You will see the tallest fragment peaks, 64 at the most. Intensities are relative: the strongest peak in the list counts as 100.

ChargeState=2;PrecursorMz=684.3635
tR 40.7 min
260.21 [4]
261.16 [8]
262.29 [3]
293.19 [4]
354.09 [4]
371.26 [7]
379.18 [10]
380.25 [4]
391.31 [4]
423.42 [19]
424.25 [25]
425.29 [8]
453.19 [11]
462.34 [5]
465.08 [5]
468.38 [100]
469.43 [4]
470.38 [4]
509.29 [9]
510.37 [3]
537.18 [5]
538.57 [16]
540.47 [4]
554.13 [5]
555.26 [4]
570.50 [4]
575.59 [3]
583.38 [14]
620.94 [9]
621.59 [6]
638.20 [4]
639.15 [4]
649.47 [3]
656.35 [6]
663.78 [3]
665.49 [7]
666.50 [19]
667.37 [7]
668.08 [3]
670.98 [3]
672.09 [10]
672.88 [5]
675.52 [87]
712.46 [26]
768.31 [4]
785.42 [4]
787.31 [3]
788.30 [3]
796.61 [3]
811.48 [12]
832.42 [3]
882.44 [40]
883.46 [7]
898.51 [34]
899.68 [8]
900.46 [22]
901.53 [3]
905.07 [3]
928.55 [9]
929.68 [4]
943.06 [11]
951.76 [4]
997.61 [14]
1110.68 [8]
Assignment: QEIVSVEDPPVR [99%]
Elemental formula: C59H98N16O21; Calculated mass: 1366.7092 Da; Mass error: +2.3 ppm; Share of listed intensity explained: 57%; From protein: Electron transfer flavoprotein subunit beta (A0A8W8L0T9); Neutral mass: 1366.712 Da; Order not fixed by the main ion series: Q1-E2, P9-R12
Explained peaks:
- 453.19: b4-NH3
- 468.38: y4
- 469.43: y4 M+1
- 540.47: b5-NH3
- 583.38: y5
- 656.35: b6
- 675.52: precursor-H2O^2
- 712.46: y6
- 785.42: b7
- 811.48: y7
- 882.44: b8-H2O
- 898.51: y8
- 899.68: y8 M+1
- 900.46: b8
- 901.53: b8 M+1
- 997.61: y9
- 1110.68: y10

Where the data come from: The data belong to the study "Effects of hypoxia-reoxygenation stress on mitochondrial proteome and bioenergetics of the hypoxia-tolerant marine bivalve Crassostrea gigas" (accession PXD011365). The sample comes from Magallana gigas. Recorded for this sample: material: gill mitochondria. Cleaved with trypsin. Fragmentation = CID. Expect fragment mass errors of up to 0.5 m/z.